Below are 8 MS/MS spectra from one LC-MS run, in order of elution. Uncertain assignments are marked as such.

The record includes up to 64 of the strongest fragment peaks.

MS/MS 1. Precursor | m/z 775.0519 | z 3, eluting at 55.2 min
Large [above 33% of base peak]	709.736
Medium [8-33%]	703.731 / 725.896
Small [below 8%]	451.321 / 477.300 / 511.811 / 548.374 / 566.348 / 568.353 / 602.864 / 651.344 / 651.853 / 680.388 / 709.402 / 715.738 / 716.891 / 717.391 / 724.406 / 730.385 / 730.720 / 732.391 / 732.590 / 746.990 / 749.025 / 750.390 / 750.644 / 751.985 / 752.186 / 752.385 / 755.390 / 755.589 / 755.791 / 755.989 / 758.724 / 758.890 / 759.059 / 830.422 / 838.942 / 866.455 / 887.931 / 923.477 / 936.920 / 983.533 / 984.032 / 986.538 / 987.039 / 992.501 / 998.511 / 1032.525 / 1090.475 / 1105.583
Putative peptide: (tmtpro)-SK(tmtpro)ES(ph)LS(ph)GGENDK(tmtpro)
How sure: highly likely, 85%
Also possible: (tmtpro)-S(ph)K(tmtpro)ESLS(ph)GGENDK(tmtpro) (less likely, 15%)
Too few site-determining ions to place the modification firmly.
Precursor mass error: +0.5 ppm
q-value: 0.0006
Annotation (first sequence):
451.321 y1
477.300 b3^2
511.811 b4-H3PO4^2
566.348 y2
568.353 b5-H3PO4^2
651.853 b6-H3PO4^2
680.388 y3
830.422 b10-H3PO4^2
866.455 y5
887.931 b11-H3PO4^2
923.477 y6
936.920 b11^2
992.501 y7-H3PO4
1090.475 y7
1105.583 y8-H3PO4

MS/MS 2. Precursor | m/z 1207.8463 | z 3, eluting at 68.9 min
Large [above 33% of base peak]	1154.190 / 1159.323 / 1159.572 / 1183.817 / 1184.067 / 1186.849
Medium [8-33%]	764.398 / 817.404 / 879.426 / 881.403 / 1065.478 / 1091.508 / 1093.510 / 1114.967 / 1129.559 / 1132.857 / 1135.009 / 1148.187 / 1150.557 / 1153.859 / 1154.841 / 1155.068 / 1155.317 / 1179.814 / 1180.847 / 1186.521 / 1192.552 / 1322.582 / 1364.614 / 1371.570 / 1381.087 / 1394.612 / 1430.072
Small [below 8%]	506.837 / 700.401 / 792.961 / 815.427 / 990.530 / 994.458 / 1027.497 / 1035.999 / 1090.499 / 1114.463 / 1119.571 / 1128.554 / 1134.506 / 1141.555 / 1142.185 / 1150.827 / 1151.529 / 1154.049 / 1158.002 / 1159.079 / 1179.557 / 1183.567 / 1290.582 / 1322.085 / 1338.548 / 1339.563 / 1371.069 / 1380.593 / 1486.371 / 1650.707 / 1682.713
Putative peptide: (tmtpro)-M(ox)NEADS(ph)ADSDDEK(tmtpro)DSDTPDDELM(ox)ISR
How sure: about even, 60%
Also possible: (tmtpro)-M(ox)NEADSADS(ph)DDEK(tmtpro)DSDTPDDELM(ox)ISR (less likely, 30%)
Too few site-determining ions to place the modification firmly.
Taxon: Plasmodium falciparum
Annotation (first sequence):
700.401 y6-CH4SO
764.398 y6
815.427 y7-CH4SO
817.404 b5-CH4SO
879.426 y7
881.403 b5
994.458 y8
1035.999 y15^2
1065.478 b14-H3PO4^2
1091.508 y9
1093.510 y16^2
1114.463 b14^2
1114.967 b14^2 13C
1128.554 y10-CH4SO
1129.559 y10-CH4SO 13C
1186.521 prec-CH4SO^3
1192.552 y10
1322.085 y21-H3PO4^2
1338.548 b10-H3PO4
1371.069 y21^2
1371.570 y21^2 13C
1380.593 b20-H3PO4^2
1381.087 b20-H3PO4^2 13C
1394.612 y12

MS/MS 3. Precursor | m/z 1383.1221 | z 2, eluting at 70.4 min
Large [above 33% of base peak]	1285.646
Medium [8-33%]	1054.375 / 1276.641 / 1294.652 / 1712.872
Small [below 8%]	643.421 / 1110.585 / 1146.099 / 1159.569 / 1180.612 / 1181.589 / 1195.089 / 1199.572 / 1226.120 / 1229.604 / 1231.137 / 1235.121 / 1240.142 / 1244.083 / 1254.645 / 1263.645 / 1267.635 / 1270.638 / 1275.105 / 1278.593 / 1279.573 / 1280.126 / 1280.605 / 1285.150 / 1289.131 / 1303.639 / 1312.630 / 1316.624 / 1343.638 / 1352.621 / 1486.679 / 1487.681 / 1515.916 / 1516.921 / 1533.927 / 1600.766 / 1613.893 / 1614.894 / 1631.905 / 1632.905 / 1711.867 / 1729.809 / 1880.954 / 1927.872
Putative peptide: (tmtpro)-RLS(ph)S(ph)EEIK(tmtpro)PAGC(cam)C(cam)SAAC(cam)T
How sure: about even, 60%
Annotation:
643.421 b3-H3PO4
1054.375 y10
1181.589 b7-H3PO4
1279.573 b7
1486.679 y11
1487.681 y11 13C
1613.893 b8-H3PO4
1614.894 b8-H3PO4 13C
1711.867 b8
1712.872 b8 13C

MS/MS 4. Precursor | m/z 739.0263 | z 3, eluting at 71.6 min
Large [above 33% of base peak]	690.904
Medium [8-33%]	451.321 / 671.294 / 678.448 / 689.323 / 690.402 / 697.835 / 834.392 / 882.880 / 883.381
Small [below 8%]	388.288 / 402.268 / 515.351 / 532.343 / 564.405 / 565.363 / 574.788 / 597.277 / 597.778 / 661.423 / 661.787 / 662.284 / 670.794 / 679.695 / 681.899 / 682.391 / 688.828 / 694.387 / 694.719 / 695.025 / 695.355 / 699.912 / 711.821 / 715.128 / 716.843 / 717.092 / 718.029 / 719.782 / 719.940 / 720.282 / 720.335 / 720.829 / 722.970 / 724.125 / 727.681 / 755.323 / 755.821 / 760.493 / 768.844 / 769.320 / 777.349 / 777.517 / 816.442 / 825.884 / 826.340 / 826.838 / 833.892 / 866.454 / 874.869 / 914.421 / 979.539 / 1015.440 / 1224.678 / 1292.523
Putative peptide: (tmtpro)-NISNS(ph)DM(ox)EM(ox)VNLK(tmtpro)
How sure: about even, 50%
Also possible: (tmtpro)-NIS(ph)NSDM(ox)EM(ox)VNLK(tmtpro) (about even, 45%)
Too few site-determining ions to place the modification firmly.
Taxon: Plasmodium falciparum
Annotation (first sequence):
451.321 y1
532.343 b2
564.405 y2
661.423 y3-NH3
678.448 y3
760.493 y4-NH3
777.517 y4
883.381 b5-NH3
1015.440 b6

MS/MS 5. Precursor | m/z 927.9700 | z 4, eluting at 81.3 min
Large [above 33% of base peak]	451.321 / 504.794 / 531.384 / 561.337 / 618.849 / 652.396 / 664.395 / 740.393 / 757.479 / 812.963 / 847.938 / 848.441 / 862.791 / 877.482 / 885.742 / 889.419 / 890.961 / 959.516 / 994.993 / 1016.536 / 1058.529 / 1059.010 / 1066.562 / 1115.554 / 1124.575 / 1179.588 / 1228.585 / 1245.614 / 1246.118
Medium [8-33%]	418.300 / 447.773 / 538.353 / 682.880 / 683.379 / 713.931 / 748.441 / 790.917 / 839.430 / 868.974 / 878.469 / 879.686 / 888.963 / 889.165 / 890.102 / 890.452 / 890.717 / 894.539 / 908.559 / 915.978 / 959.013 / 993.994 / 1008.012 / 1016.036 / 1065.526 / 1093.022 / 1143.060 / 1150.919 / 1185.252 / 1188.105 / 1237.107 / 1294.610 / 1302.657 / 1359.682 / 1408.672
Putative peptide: (tmtpro)-ILPEHNIDQDTNYEES(ph)VK(tmtpro)NENSK(tmtpro)
How sure: almost certain, 99%
Precursor mass error: +0.2 ppm
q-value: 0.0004
Taxon: Plasmodium falciparum
Annotation:
418.300 b1
447.773 b5^2
451.321 y1
504.794 b6^2
531.384 b2
538.353 y2
561.337 b7^2
618.849 b8^2
652.396 y3
664.395 y6^2
682.880 b9^2
683.379 b9^2 13C
713.931 y7^2
740.393 b10^2
748.441 y8-H3PO4^2
757.479 b4
790.917 b11^2
812.963 y9-H3PO4^2
839.430 b12-NH3^2
847.938 b12^2
848.441 b12^2 13C
894.539 b5
959.013 y11-H3PO4^2
959.516 y11-H3PO4^2 13C
993.994 b14^2
1008.012 y11^2
1016.036 y12-H3PO4^2
1016.536 y12-H3PO4^2 13C
1066.562 y13-H3PO4^2
1093.022 b16-H3PO4^2
1115.554 y13^2
1188.105 y15-H3PO4^2
1228.585 y15-NH3^2
1245.614 y16-H3PO4^2
1246.118 y16-H3PO4^2 13C
1294.610 y16^2

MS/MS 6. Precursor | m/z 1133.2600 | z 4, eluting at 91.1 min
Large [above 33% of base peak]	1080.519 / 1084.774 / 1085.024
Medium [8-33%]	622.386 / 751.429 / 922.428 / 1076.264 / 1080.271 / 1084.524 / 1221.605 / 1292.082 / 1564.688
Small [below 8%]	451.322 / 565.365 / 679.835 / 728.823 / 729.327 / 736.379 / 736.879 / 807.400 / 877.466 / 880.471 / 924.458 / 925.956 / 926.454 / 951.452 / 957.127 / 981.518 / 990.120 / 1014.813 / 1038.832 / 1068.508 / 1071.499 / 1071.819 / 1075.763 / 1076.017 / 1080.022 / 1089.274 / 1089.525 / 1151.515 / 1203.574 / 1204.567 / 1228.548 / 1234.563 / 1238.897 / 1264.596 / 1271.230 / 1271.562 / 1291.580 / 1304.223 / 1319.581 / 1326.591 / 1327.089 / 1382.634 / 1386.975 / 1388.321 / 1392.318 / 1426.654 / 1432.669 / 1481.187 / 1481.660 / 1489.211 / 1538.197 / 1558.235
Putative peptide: (tmtpro)-INC(cam)DDNNLEGDSFNVANRNDS(ph)IVLHGS(ph)NTEEGNK(tmtpro)
How sure: more likely than not, 80%
Annotation:
451.322 y1
565.365 y2
622.386 y3
679.835 y10-H3PO4^2
728.823 y10^2
729.327 y10^2 13C
736.379 y11-H3PO4^2
736.879 y11-H3PO4^2 13C
751.429 y4
807.400 b4
880.471 y5
922.428 b5
925.956 y14-H3PO4^2
926.454 y14-H3PO4^2 13C
981.518 y6
1221.605 y9-H3PO4
1291.580 b20^2
1292.082 b20^2 13C
1319.581 y9
1382.634 b22-H3PO4^2
1564.688 b11

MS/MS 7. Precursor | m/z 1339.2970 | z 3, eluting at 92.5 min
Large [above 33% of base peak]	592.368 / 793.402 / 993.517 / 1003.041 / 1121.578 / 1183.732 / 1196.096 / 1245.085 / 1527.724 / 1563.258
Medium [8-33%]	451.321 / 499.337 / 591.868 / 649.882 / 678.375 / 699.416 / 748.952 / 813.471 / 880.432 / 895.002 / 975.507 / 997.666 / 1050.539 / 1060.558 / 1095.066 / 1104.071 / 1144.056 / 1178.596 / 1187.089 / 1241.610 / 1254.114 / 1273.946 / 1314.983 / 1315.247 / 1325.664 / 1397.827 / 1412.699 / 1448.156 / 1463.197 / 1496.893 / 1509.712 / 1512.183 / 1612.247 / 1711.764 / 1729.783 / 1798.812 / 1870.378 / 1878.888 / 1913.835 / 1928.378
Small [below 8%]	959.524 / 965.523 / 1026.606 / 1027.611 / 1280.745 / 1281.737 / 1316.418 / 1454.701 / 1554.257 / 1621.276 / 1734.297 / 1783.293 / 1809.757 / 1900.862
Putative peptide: (tmtpro)-SASQDSLGAGFSDSDS(ph)DSEYEVVDGENK(tmtpro)K(tmtpro)
How sure: highly likely, 95%
Precursor mass error: +0.4 ppm
Taxon: Plasmodium falciparum
Annotation:
451.321 y1
499.337 y3^2
592.368 y5^2
649.882 y6^2
678.375 b4
699.416 y7^2
748.952 y8^2
793.402 b5
813.471 y9^2
880.432 b6
895.002 y10^2
959.524 y11^2
965.523 a7
975.507 b7-H2O
993.517 b7
997.666 y3
1003.041 y12^2
1050.539 b8
1060.558 y13^2
1095.066 y14-H3PO4^2
1121.578 b9
1144.056 y14^2
1178.596 b10
1183.732 y5
1196.096 y16-H3PO4^2
1245.085 y16^2
1280.745 y6-H2O
1281.737 y6-NH3
1325.664 b11
1397.827 y7
1412.699 b12
1448.156 y20^2
1463.197 y22-H3PO4^2
1496.893 y8
1509.712 b13-H2O
1512.183 y22^2
1527.724 b13
1563.258 y24-H3PO4^2
1612.247 y24^2
1711.764 b15-H2O
1729.783 b15
1734.297 b28-H3PO4^2
1783.293 b28^2
1798.812 b16-H3PO4
1913.835 b17-H3PO4

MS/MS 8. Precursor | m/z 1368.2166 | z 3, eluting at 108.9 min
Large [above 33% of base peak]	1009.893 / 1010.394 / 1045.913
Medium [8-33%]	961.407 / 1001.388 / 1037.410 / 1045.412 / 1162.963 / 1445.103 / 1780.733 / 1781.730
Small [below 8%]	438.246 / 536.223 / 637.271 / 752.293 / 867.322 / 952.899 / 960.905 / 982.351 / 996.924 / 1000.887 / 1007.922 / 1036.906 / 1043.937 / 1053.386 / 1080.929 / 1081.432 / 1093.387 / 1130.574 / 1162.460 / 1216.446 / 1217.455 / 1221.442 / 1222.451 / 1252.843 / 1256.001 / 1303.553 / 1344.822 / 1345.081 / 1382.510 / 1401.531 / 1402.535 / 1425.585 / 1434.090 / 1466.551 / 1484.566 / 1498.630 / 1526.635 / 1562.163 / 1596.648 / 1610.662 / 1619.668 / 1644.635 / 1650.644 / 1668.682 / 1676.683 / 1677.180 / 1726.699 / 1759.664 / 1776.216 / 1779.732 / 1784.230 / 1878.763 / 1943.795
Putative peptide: (ac)-GSYGMDVDDAYLHQGQYAAPYDNQYQQDDDTPS(ph)PR
How sure: highly likely, 90%
Precursor mass error: +0.2 ppm
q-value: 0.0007
Taxon: Plasmodium falciparum
Annotation:
438.246 y4-H3PO4
536.223 y4
637.271 y5
752.293 b7
867.322 b8
960.905 y16-H3PO4^2
961.407 y16-H3PO4^2 13C
982.351 b9
1000.887 y16-H2O^2
1001.388 y16-NH3^2
1009.893 y16^2
1010.394 y16^2 13C
1036.906 y17-NH3^2
1037.410 y17-NH3^2 13C
1045.412 y17^2
1053.386 b10
1080.929 y18^2
1081.432 y18^2 13C
1093.387 y9-NH3
1162.460 y19^2
1216.446 b11
1217.455 b11 13C
1221.442 y10-NH3
1222.451 y10-NH3 13C
1303.553 y11-H3PO4
1401.531 y11
1402.535 y11 13C
1779.732 b16
1780.733 b16 13C
1781.730 b16 13C2
1784.230 b31^2

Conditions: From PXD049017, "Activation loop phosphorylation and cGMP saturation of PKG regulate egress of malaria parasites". The analysed material came from Plasmodium falciparum 3D7. Recorded for this sample: strain: 3D7; material: schizonts; treatment: compound 2 for 2 h then washout for 15 min; extract: phosphopeptides (SMOAC TiO2 and Fe-NTA), high pH reversed-phase fraction; tmt mix: PKG-GFP control, pkg T695A and pkg T695E lines (rapamycin treated), 3 biological x 2 technical replicates; fraction: 4. The digestion used trypsin. The fragmentation method was CID, and the measurements were made on Orbitrap Eclipse.